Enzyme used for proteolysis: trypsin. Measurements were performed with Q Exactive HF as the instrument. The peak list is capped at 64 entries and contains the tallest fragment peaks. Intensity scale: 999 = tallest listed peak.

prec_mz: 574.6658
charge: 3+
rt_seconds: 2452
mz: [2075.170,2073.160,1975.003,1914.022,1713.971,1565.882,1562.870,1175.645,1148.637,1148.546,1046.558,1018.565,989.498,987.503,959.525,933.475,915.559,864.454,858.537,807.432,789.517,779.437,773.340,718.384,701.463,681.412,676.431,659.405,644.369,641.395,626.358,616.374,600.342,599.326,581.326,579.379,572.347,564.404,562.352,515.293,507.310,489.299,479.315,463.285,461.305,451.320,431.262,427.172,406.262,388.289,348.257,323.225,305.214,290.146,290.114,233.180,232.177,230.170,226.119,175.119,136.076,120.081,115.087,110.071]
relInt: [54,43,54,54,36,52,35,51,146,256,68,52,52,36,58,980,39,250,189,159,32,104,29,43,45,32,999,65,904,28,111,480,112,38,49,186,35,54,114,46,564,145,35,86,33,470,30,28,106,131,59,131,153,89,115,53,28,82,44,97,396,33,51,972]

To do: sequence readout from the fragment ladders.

In neutral form, the 3+ precursor at m/z 574.6658 has a mass of 1720.976 Da.

y series | from C-terminus | start H2O + H+ (19.018):
y1 451.320: +432.302 = K(+304.21)
y2 579.379: +128.059 = Q
y3 676.431: +97.052 = P
y4 789.517: +113.086 = L/I
y5 858.537: +69.020 = S(-18.01)
y6 915.559: +57.022 = G
Remainder from the last y ion to MH+: 806.42 = a gap of unknown composition

b ladder, read from the N-terminal end, beginning with a proton (1.007):
b1 406.262: +405.255 = T with the terminal +304.21
b2 507.310: +101.048 = T
b3 644.369: +137.059 = H
b4 807.432: +163.063 = Y
b5 864.454: +57.022 = G
b6 933.475: +69.021 = S(-18.01)
b7 1046.558: +113.083 = L/I
The last b ion falls 657.41 short of MH+ minus water, which corresponds to a gap of unknown composition

The match is (+304.21)-TTHYGS(-18.01)LPQK(+304.21) (calculated mass 1720.976 Da). These steps cannot tell L from I.

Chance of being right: 90%
Labelled peaks: 110.07 is H immonium, 136.08 is Y immonium, 226.12 is internal PQ, 290.11 is internal YGS(-18.01), 305.21 is intact tag, 406.26 is b1, 427.17 is internal HYGS(-18.01), 451.32 is y1, 479.32 is a2, 489.30 is b2-H2O, 507.31 is b2, 562.35 is y2-NH3, 579.38 is y2, 616.37 is a3, 626.36 is b3-H2O, 644.37 is b3, 659.41 is y3-NH3, 676.43 is y3, 779.44 is a4, 789.52 is y4, 807.43 is b4, 858.54 is y5, 864.45 is b5, 915.56 is y6, 933.48 is b6, 1018.57 is a7, 1046.56 is b7